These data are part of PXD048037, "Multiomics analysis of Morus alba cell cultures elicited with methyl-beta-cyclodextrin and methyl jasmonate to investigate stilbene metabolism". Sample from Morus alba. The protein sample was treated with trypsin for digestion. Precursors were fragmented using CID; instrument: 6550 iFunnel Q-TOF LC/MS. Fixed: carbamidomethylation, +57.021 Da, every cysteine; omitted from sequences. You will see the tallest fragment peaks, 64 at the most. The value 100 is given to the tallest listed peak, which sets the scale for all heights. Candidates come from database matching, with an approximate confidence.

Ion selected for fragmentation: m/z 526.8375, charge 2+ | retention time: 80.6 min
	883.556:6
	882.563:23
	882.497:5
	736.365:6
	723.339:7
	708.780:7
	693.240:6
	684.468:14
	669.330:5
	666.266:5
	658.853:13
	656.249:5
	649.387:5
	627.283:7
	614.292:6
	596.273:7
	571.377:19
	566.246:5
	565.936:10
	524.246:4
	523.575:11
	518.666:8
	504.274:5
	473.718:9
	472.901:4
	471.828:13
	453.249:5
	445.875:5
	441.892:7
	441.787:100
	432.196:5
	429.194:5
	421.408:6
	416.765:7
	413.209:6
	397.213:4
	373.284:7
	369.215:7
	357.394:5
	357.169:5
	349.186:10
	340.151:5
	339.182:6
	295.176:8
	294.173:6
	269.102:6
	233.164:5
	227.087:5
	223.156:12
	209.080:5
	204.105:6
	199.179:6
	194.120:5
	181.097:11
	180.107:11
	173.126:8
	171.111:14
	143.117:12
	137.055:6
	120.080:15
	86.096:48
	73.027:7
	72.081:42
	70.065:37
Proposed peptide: GLPTIPTILK
Confidence: 0.85
Other contenders: none
Modifications: none
Intensity explained: 41%
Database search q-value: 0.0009
Protein: hydroxyacylglutathione hydrolase (L484_016149, W9QKZ5)
Protein positions: 277-286
Ions assigned:
- 441.79: y8 2+
- 86.10: imm(L/I)
- 70.07: imm(P)
- 882.56: y8
- 571.38: y5
- 684.47: y6
- 171.11: b2
- 143.12: a2
- 369.22: b4
- 373.28: y3